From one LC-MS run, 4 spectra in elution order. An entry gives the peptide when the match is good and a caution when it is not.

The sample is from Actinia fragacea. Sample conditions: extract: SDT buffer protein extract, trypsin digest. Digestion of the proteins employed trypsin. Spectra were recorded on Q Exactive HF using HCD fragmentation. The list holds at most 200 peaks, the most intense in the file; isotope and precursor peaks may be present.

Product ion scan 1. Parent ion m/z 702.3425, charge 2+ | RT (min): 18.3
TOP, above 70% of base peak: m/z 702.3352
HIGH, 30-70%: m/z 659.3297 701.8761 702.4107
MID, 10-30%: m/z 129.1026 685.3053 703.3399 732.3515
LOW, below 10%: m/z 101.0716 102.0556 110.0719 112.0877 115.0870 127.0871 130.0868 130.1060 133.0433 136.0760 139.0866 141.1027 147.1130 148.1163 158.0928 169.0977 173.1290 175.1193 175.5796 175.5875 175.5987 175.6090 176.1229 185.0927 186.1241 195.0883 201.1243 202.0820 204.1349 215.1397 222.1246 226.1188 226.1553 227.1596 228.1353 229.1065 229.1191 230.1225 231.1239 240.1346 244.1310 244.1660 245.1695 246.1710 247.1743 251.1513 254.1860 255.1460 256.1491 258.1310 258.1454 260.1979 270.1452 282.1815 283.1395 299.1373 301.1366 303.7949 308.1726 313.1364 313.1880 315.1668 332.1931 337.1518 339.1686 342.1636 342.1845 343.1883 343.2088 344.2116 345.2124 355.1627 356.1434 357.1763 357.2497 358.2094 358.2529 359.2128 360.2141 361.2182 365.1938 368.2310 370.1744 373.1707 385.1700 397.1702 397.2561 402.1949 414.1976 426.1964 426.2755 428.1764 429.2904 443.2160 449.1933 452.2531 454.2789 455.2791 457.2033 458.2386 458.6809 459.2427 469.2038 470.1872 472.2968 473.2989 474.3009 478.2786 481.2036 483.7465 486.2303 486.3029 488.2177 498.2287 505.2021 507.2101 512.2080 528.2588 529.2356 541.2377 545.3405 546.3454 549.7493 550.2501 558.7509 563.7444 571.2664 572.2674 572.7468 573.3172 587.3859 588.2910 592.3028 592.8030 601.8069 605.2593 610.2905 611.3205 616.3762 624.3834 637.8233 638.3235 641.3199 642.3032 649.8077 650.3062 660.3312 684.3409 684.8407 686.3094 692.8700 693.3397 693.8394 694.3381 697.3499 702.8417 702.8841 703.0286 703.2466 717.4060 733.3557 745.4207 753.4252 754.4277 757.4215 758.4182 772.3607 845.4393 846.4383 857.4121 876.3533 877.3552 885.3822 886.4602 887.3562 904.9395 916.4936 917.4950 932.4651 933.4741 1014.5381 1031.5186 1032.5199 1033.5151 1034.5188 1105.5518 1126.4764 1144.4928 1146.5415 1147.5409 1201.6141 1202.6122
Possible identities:
- EKDDYEGIGHIK | very strong, 99%
Fragment assignments:
129.1026 y1-H2O
1146.5415 y10
240.1346 b2-H2O
693.3397 precursor-H2O++
147.1130 y1
110.0719 imm H
624.3834 y6
454.2789 y4
637.8233 y11++
1147.5409 y10 isotope
753.4252 y7
136.0760 imm Y
693.8394 precursor-H2O++ isotope
916.4936 y8
1031.5186 y9
373.1707 b3
130.0868 y1-NH3
260.1979 y2
355.1627 b3-H2O
228.1353 int(GIG)
1032.5199 y9 isotope
917.4950 y8 isotope
130.1060 y1-H2O isotope
258.1454 b2
357.1763 int(EGIG)
308.1726 int(IGH)
694.3381 precursor-H2O++ 2nd isotope
563.7444 b10-H2O++
365.1938 int(GIGH)
754.4277 y7 isotope
638.3235 y11++ isotope
356.1434 b3-NH3
1144.4928 b10
455.2791 y4 isotope
148.1163 y1 isotope
470.1872 b4-H2O
572.7468 b10++
102.0556 a1
397.2561 y3
1126.4764 b10-H2O

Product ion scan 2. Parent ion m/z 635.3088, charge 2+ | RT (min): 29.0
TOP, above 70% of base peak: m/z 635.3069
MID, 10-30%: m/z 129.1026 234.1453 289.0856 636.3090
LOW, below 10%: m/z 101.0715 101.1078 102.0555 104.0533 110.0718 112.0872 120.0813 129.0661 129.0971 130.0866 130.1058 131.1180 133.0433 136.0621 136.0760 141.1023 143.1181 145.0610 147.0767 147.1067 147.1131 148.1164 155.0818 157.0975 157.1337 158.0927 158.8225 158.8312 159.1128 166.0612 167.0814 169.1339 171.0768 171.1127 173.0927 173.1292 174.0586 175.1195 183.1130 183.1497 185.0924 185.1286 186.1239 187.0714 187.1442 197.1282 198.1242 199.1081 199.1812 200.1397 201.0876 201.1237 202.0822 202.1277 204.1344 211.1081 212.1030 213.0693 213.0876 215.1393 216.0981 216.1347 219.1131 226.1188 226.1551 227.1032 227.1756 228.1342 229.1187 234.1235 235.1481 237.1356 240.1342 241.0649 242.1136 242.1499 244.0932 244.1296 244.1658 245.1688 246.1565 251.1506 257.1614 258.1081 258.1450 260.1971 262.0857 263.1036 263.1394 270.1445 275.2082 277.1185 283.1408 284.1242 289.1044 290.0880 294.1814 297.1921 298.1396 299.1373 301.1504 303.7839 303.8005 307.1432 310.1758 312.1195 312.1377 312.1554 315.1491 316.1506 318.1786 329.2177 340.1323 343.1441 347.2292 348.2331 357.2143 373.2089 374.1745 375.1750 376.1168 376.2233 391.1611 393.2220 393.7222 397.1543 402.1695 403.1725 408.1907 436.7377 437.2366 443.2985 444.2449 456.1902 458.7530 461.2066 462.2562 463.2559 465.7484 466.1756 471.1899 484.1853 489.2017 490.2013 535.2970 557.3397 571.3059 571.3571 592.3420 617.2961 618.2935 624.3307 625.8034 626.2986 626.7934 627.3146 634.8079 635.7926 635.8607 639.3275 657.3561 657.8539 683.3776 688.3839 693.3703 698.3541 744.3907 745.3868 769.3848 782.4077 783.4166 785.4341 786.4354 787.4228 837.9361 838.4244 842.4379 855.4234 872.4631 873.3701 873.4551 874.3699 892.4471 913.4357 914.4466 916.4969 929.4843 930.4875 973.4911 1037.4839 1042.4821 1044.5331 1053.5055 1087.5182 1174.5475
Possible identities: no peptide assigned

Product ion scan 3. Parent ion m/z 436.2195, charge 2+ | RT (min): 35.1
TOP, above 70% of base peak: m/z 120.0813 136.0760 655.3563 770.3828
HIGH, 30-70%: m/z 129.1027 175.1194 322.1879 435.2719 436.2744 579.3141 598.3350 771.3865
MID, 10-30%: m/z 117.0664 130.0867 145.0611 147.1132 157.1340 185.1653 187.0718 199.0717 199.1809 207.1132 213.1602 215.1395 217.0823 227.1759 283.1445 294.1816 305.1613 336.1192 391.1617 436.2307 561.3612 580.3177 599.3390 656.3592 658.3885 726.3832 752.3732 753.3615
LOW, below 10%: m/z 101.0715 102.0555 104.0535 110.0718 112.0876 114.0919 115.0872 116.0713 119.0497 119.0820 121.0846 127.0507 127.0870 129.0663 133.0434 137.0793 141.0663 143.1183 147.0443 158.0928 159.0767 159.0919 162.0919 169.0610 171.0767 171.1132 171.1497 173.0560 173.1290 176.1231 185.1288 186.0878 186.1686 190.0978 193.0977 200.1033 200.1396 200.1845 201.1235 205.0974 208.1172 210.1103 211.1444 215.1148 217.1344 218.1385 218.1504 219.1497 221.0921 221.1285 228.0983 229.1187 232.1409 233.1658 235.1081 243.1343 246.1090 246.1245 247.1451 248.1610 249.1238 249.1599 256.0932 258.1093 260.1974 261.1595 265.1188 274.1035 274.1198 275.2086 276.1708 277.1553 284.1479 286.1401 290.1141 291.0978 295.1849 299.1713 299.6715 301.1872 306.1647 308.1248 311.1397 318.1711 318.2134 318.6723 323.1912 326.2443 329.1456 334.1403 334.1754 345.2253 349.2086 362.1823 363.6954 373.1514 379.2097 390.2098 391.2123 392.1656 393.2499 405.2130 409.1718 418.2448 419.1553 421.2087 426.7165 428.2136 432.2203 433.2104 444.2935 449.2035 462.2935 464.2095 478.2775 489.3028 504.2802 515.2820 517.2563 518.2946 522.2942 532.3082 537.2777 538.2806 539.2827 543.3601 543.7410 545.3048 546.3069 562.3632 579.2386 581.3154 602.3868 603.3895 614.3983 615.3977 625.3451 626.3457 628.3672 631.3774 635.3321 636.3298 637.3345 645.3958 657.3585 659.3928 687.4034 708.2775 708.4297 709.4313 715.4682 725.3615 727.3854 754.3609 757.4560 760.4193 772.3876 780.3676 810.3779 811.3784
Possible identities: unknown

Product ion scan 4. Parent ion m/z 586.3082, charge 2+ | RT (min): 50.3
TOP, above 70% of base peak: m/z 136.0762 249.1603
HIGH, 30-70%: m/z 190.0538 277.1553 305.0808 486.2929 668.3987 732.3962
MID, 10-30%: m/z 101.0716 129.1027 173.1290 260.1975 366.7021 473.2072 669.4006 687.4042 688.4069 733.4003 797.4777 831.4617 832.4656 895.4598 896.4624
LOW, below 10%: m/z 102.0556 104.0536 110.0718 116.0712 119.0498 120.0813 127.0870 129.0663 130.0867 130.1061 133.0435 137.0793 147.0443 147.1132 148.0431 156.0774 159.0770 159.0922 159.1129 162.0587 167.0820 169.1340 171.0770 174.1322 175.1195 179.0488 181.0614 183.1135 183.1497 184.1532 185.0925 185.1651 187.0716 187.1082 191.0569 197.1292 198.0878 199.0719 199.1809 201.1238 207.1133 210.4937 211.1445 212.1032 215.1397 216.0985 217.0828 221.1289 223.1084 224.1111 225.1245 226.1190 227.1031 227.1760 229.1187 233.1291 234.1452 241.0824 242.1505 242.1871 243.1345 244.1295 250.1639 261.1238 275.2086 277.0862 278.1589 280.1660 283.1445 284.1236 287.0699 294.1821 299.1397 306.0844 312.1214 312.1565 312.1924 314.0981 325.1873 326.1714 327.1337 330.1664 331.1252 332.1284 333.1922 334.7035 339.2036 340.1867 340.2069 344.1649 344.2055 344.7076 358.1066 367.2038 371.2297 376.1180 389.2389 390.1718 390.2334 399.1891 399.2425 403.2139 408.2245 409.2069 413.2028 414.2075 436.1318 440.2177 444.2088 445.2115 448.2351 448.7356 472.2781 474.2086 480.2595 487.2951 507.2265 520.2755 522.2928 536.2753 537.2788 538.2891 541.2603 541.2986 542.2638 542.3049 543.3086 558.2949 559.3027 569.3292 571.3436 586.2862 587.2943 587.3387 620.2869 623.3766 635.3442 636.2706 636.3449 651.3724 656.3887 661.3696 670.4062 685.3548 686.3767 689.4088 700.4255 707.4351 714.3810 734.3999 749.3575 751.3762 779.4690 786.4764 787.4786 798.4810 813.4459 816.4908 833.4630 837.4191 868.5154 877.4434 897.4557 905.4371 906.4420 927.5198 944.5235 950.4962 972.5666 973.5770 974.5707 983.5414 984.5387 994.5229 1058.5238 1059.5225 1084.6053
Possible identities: unknown
A peptide near this m/z would explain some peaks: TNDLPIQSVVPSLDKK, charge 3, m/z 585.33; its peaks: y1 147.1132, b2 216.0985, y2 275.2086, b3 331.1252, y3 390.2334, b4 444.2088, b5 541.2603, y6 687.4042, y7 786.4764, y9 972.5666